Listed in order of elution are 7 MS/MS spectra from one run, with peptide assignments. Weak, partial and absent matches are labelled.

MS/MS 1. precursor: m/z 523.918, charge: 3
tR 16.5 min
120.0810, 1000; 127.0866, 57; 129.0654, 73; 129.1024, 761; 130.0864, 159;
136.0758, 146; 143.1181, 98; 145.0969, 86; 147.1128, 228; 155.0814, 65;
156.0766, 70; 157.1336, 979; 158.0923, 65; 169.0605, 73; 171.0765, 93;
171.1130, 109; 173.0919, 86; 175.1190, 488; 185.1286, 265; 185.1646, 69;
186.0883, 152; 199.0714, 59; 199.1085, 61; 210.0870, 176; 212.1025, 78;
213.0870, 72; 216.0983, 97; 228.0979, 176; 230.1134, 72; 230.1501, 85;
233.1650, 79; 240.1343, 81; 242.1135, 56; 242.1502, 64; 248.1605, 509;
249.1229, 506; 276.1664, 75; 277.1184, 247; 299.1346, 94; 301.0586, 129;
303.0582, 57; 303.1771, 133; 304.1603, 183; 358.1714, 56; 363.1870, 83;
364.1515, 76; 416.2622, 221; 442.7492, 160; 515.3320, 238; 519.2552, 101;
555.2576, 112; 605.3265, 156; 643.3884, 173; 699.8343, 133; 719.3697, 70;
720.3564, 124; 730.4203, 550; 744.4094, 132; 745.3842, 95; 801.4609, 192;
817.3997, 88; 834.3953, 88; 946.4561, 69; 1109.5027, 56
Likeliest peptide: ALFESSTNN(+0.98)NKDTK [65%] or ALFESSTN(+0.98)NNKDTK [30%]
The peaks do not settle the modification site.
Precursor neutral mass: 1568.732 Da
Peak assignments for the first candidate:
120.0810 → immonium F
129.1024 → y1-H2O
130.0864 → y1-NH3
147.1128 → y1
157.1336 → a2
173.0919 → y3-H2O^2+
185.1286 → b2
230.1501 → y2-H2O
248.1605 → y2
358.1714 → internal N(+0.98)NK
363.1870 → y3
364.1515 → internal FES
555.2576 → y10^2+
605.3265 → y5
720.3564 → y6
834.3953 → y7
1109.5027 → y10

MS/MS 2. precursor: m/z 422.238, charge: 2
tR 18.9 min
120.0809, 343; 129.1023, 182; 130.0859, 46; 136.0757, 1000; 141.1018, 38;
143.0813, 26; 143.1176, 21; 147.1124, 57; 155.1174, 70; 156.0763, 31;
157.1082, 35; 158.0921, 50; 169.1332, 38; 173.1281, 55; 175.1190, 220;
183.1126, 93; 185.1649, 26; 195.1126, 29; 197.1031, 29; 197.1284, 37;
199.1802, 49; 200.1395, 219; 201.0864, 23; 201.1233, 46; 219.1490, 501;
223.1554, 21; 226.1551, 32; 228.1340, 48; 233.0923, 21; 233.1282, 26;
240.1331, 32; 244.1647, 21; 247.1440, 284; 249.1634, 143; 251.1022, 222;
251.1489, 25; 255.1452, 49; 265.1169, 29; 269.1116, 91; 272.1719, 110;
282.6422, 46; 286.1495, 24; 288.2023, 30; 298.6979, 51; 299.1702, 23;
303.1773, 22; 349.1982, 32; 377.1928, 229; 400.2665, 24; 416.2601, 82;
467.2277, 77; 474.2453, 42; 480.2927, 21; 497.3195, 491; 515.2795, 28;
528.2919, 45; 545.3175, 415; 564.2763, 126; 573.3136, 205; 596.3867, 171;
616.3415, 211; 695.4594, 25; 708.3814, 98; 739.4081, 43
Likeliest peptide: NLAELQR [40%] or anything else [60%]
Precursor neutral mass: 842.461 Da
Peak assignments:
157.1082 → y1-H2O
158.0921 → y1-NH3
175.1190 → y1
200.1395 → a2
228.1340 → b2
286.1495 → y2-NH3
299.1702 → b3
303.1773 → y2
416.2601 → y3
616.3415 → y5

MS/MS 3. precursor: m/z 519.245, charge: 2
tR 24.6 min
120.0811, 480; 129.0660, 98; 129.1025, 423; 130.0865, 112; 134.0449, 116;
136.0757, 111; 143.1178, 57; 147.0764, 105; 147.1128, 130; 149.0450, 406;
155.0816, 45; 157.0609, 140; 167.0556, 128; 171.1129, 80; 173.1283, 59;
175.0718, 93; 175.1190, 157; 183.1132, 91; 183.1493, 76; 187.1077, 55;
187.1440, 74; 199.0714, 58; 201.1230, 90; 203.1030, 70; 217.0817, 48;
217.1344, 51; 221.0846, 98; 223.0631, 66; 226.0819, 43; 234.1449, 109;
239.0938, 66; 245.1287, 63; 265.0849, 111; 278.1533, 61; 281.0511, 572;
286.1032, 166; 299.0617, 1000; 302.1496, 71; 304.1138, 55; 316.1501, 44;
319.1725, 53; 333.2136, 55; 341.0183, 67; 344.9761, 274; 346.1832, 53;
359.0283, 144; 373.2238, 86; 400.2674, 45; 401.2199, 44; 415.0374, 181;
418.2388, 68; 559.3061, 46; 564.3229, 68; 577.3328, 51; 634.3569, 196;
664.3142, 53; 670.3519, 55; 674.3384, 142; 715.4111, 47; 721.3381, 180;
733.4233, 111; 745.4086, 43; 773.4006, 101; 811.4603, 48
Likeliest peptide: KTESIDVMD [65%] or anything else [35%]
Precursor neutral mass: 1036.475 Da
Peak assignments:
134.0449 → y1
265.0849 → y2
559.3061 → b5
674.3384 → b6
745.4086 → a7
773.4006 → b7

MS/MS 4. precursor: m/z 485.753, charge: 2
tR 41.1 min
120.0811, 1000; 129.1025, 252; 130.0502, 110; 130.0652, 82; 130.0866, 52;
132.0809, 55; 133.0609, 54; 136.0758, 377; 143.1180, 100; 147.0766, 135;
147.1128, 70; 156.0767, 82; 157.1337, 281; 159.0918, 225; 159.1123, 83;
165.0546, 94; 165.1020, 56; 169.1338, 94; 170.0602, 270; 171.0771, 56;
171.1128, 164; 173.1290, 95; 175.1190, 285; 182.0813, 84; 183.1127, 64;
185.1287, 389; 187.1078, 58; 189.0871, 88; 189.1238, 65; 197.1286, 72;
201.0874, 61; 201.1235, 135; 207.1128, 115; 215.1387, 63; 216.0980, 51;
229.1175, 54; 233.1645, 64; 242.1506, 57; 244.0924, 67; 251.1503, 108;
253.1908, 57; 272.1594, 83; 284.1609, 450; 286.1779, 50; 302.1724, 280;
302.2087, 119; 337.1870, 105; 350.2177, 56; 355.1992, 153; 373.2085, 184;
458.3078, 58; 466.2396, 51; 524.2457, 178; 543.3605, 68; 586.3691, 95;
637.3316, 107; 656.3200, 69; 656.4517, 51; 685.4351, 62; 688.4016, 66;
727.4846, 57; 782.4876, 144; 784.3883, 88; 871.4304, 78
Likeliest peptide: VSFLFSDR [80%] or anything else [20%]
Precursor neutral mass: 969.491 Da
Peak assignments:
120.0811 → immonium F
159.1123 → a2
175.1190 → y1
187.1078 → b2
524.2457 → y4
637.3316 → y5
871.4304 → y7

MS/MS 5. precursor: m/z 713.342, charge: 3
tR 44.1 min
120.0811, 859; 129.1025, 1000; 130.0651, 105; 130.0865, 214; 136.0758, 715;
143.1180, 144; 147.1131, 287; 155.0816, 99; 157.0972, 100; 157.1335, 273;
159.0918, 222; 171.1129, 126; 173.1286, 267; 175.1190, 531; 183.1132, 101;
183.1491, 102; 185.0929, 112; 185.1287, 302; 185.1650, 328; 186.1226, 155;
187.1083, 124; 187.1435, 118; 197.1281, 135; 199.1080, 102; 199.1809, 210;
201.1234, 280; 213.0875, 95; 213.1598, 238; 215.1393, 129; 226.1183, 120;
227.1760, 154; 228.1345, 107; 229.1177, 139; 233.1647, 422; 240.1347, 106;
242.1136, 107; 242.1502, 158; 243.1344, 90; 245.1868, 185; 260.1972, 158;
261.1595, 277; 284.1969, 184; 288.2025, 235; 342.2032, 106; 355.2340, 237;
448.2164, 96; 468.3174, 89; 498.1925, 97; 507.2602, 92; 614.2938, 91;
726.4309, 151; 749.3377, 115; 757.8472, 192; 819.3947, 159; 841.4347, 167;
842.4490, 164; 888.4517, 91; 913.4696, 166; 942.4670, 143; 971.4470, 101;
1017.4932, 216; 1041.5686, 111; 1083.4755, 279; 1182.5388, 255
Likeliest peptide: FLYTVPN(+0.98)GNNPTGNSLTGDR [50%] or FLYTVPNGN(+0.98)NPTGNSLTGDR [10%] or FLYTVPNGNN(+0.98)PTGNSLTGDR [10%] or anything else [30%]
Precursor neutral mass: 2137.004 Da
Peak assignments for the first candidate:
120.0811 → immonium F
136.0758 → immonium Y
175.1190 → y1
233.1647 → a2
261.1595 → b2
448.2164 → y4
498.1925 → internal PN(+0.98)GNN
507.2602 → b4-H2O
614.2938 → y12-H2O^2+
749.3377 → y15-NH3^2+
757.8472 → y15^2+
819.3947 → y8
1017.4932 → y10

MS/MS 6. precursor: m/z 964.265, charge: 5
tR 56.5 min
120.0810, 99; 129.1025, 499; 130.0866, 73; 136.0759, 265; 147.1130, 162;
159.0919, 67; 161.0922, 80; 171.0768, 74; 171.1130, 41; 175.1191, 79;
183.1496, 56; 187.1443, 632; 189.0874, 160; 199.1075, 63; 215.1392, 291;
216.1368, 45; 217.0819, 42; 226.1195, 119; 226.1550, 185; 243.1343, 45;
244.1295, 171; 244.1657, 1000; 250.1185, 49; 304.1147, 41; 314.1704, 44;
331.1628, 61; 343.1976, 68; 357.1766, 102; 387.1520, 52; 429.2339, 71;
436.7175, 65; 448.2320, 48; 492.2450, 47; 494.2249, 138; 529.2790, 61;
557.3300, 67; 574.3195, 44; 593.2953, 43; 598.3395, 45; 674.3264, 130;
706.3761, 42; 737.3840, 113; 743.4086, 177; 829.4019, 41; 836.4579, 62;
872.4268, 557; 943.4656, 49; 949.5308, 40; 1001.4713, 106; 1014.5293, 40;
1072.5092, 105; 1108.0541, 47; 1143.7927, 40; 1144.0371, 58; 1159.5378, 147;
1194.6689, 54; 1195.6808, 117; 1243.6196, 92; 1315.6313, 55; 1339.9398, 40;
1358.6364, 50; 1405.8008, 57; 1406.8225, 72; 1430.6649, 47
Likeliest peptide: TLVDKWPDFNTVVIRPQEEDMTDDLDHYNNTYLVYSKDPK isolated at M+3 [55%] or TLVDKWPDFN(+0.98)TVVIRPQEEDMTDDLDHYNNTYLVYSKDPK isolated at M+2 [10%] or TLVDKWPDFNTVVIRPQEEDMTDDLDHYN(+0.98)NTYLVYSKDPK isolated at M+2 [10%] or TLVDKWPDFNTVVIRPQEEDMTDDLDHYNN(+0.98)TYLVYSKDPK isolated at M+2 [10%] or anything else [15%]
The 1 Da shift has two readings: isotope or deamidation.
Precursor neutral mass: 4816.289 Da (M+3 peak)
Peak assignments for the first candidate:
120.0810 → immonium F
129.1025 → y1-H2O
130.0866 → y1-NH3
136.0759 → immonium Y
147.1130 → y1
159.0919 → immonium W
187.1443 → a2
189.0874 → internal TD-CO
215.1392 → b2
217.0819 → internal TD
226.1195 → internal PQ
226.1550 → y2-H2O
244.1295 → internal DK
244.1657 → y2
331.1628 → internal SKD
343.1976 → internal VDK
387.1520 → internal QEE
429.2339 → b4
492.2450 → internal NTYL
494.2249 → internal YSKD
529.2790 → internal VDKW
557.3300 → b5
574.3195 → y5
737.3840 → y6
743.4086 → b6
836.4579 → y7
872.4268 → b22^3+
949.5308 → y8

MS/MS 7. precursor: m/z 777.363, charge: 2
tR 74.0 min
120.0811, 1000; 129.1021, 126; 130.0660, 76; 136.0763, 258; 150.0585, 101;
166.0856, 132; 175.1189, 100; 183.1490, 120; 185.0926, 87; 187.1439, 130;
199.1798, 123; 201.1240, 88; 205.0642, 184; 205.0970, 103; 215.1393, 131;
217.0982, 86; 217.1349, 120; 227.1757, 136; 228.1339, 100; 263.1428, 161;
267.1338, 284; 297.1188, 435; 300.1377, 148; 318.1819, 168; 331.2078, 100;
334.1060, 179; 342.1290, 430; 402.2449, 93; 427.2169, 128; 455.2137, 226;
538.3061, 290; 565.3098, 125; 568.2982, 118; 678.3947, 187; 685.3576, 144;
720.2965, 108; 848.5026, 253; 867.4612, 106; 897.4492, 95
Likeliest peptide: M(+15.99)GESWIPEDLLTF [70%] or anything else [30%]
Precursor neutral mass: 1552.711 Da
Peak assignments:
120.0811 → immonium F
166.0856 → y1
205.0642 → b2
267.1338 → y2
334.1060 → b3
342.1290 → internal PED
455.2137 → internal IPED
568.2982 → internal PEDLL
720.2965 → b6

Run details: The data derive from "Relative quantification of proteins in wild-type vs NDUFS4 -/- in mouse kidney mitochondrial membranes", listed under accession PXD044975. The origin of the sample is Mus musculus. enzyme=trypsin. Mass spectrometer: Q Exactive HF. Fragmentation method: HCD.